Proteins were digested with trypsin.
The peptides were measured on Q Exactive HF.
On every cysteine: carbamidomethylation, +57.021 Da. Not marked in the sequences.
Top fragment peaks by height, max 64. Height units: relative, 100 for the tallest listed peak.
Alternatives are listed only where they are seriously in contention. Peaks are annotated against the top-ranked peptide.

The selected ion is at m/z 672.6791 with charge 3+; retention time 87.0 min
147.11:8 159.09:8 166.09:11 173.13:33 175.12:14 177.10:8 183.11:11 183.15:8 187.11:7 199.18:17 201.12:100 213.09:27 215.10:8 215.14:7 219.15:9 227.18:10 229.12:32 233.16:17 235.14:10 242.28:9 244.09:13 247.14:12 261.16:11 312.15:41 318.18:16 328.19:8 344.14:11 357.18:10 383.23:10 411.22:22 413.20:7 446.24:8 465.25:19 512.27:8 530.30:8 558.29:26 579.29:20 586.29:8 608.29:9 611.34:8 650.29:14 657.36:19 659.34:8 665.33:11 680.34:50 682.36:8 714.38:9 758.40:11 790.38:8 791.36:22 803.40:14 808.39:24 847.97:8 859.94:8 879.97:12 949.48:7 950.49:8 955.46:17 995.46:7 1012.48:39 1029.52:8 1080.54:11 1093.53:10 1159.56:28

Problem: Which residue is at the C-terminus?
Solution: Lysine, symbol K.

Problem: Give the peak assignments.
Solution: 147.11 y1, 261.16 y3, 318.18 y4, 465.25 y5, 579.29 y6, 680.34 y7, 808.39 y8, 955.46 y9, 1012.48 y10, 1159.56 y11, 859.94 y16(2+), 201.12 b2, 413.20 b4, 512.27 b5, 611.34 b6, 758.40 b7, 187.11 y2-NH3, 790.38 y8-H2O, 791.36 y8-NH3, 995.46 y10-NH3, 183.11 b2-H2O, 173.13 a2, 213.09 int. PD, 215.10 int. DV, 219.15 int. VF-CO, 247.14 int. VF, 312.15 int. PDV, 411.22 int. PDVV, 558.29 int. PDVVF, 657.36 int. PDVVFV

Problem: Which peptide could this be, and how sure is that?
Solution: {"VTPDVVFVFGFQTNFGGGK": "near certain"}